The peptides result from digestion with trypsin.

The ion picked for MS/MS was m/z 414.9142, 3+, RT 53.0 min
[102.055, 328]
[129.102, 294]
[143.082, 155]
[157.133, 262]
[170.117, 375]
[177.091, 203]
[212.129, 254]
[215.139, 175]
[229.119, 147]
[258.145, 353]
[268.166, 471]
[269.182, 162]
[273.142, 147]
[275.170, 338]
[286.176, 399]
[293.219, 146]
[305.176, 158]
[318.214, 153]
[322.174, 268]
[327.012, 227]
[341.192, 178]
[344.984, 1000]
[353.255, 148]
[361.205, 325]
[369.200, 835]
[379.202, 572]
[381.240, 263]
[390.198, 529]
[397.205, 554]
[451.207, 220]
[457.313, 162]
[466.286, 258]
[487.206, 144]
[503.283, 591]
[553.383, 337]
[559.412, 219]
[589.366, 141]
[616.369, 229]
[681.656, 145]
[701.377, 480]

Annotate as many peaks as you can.
y4+	503.283
y3+	390.198
b3-H2O+	268.166
b3+	286.176
y2-NH3+	258.145
y2+	275.170
Imm-E	102.055
y1-H2O+	129.102
a2+	157.133
y5+	616.369

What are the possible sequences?
- LATIVEIIDQK: 98%

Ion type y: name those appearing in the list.
y2, y3, y4 and y5.

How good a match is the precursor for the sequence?
m/z calculated: 414.9150. Resulting error: -1.9 ppm.

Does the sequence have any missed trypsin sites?
Zero.